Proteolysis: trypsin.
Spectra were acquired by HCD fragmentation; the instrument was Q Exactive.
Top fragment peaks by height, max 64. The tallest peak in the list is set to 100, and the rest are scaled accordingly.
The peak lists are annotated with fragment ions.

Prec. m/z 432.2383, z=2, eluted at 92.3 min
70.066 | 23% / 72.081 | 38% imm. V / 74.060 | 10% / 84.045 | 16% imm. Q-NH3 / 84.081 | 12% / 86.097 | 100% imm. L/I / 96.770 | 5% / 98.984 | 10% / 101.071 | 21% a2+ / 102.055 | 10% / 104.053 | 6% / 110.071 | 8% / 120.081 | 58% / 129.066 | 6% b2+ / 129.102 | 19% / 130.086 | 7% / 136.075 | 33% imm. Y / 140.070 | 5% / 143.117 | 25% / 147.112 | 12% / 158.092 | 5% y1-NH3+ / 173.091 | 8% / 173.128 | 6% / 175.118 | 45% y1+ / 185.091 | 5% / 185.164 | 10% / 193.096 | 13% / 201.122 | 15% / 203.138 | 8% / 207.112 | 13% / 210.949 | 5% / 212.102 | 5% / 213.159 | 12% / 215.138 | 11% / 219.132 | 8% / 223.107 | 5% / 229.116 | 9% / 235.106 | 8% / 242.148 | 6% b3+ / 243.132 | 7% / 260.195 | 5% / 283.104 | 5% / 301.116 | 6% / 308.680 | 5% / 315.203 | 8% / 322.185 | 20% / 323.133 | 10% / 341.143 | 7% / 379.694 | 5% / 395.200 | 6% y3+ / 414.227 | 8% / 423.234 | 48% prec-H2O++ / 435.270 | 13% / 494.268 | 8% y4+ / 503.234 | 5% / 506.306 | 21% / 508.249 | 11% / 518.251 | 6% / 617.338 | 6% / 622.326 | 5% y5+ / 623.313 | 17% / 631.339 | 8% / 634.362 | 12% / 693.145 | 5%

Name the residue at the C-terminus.
Arginine, i.e. R.

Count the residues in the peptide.
It contains 8 residues.

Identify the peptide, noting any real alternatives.
GALQVGYR (95%)

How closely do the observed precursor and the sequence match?
The m/z should be 432.2403 in theory, so the error is -4.7 ppm.

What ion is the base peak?
You are looking at imm. L/I at m/z 86.097, which corresponds to the immonium ion of leucine or isoleucine.

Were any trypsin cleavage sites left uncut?
No site was missed.

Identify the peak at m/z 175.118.
mz=175.118; ion=y1+; description=the last residue (R), charge 1+